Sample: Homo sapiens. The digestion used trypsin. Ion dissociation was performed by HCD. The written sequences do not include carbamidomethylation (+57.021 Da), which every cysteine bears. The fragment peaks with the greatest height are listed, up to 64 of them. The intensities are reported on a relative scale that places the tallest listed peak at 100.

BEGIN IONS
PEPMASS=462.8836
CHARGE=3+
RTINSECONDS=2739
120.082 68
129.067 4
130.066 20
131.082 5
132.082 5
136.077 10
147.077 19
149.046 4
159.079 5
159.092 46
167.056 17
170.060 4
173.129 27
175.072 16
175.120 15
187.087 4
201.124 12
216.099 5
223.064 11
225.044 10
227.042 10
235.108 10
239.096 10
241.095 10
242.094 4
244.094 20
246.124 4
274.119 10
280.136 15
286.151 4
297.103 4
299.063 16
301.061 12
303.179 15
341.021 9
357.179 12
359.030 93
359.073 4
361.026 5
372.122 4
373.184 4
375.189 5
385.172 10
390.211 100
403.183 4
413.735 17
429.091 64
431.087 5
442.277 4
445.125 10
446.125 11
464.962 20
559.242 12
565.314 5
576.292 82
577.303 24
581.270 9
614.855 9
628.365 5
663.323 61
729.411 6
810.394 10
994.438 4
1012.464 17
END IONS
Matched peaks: 175.120 [y1 +R]; 303.179 [y2 +Q]; 390.211 [y3 +S]; 576.292 [y4 +W]; 663.323 [y5 +S]; 810.394 [y6 +F]; 175.072 [b2 +SS]; 375.189 [b4 +SL]; 286.151 [y2-NH3]; 373.184 [y3-NH3]; 280.136 [y4-NH3++]; 994.438 [y8-H2O]; 244.094 [b3-H2O]; 357.179 [b4-H2O]; 559.242 [b6-H2O]; 147.077 [a2]; 173.129 [internal-SL-CO]; 201.124 [internal-SL]; 216.099 [internal-SQ]; 235.108 [internal-FS]; 246.124 [internal-SW-CO]; 274.119 [internal-SW]; 403.183 [internal-SLSD]; 120.082 [immonium F]; 159.092 [immonium W]
Candidates, best first: {"SSSLSDFSWSQR": "99%"}
PTMs: none | Bonds covered: 8 of 11 | Taxon: Homo sapiens